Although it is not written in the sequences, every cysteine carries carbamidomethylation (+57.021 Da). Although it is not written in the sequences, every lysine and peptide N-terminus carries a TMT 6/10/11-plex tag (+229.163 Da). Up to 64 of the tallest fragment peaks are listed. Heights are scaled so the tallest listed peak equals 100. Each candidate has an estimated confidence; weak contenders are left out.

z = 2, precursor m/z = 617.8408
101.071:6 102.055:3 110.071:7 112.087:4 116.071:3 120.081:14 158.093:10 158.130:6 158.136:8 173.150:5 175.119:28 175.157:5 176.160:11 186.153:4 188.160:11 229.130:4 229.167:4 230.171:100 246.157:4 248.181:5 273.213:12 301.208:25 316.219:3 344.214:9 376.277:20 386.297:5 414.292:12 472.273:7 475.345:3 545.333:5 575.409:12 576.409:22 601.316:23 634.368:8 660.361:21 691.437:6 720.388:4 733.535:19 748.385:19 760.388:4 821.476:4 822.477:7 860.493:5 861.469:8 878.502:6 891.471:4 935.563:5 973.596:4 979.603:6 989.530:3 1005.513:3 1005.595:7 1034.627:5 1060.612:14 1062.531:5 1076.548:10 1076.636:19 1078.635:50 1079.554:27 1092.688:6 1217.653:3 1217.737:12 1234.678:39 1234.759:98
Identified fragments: 175.12 (y1), 246.16 (y2), 634.37 (y5), 891.47 (y7), 344.21 (b1), 472.27 (b2), 601.32 (b3), 748.39 (b4), 861.47 (b5), 989.53 (b6), 158.09 (y1-NH3), 229.13 (y2-NH3), 316.22 (a1), 720.39 (a4), 1234.68 (parent), 101.07 (imm Q), 102.06 (imm E), 112.09 (imm R-NH3), 120.08 (imm F), 230.17 (tag ion)
Proposed sequence: NQEFLQAR (confident, 99%)
Theoretical neutral mass: 1233.6669 Da
Intensity explained: 36%
Backbone bonds with an ion: 7 of 7
Protein's organism: Homo sapiens

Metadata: The sample material stems from Homo sapiens. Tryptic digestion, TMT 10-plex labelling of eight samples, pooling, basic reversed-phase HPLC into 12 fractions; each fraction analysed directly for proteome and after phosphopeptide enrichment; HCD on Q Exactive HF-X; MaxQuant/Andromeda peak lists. Conditions of this sample: strain: iPSC line with NKX2-1 GFP and SFTPC tdTomato reporters; material: iPSC-derived alveolar epithelial type 2 cells; genotype: doxycycline-inducible KRAS G12D in AAVS1; extract: whole proteome; tmt mix: doxycycline vs vehicle. Enzymatic digestion was performed using trypsin. MS/MS acquired on Q Exactive HF-X. Note that fragments of known charge are reported as if singly charged.